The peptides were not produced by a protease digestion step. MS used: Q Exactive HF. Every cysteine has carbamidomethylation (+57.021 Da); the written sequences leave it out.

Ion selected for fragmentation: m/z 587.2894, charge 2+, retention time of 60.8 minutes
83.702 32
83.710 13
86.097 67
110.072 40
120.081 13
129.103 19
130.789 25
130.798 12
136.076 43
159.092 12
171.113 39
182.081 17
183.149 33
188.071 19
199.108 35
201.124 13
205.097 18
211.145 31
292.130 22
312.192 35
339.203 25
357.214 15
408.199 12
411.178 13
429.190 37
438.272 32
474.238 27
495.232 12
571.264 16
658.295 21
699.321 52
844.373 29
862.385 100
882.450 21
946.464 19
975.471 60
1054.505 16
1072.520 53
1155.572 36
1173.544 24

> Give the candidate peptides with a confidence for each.
1) TPLYGNVHSW [99%]

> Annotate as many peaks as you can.
86.097 = immonium L/I, 110.072 = immonium H, 136.076 = immonium Y, 159.092 = immonium W, 171.113 = a2, 183.149 = int. PL-CO, 199.108 = b2, 205.097 = y1, 211.145 = int. PL, 292.130 = y2, 312.192 = b3, 408.199 = int. GNVH, 411.178 = y3-H2O, 429.190 = y3, 699.321 = y6, 844.373 = y7-H2O, 862.385 = y7, 882.450 = b8, 975.471 = y8, 1054.505 = y9-H2O, 1072.520 = y9

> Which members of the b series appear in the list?
b2, b3 and b8.

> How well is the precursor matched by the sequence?
Calculated m/z: 587.2880; error: +2.4 ppm.

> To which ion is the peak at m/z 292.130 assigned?
m/z 292.130 = y2; the last 2 residues (SW), charge 1+.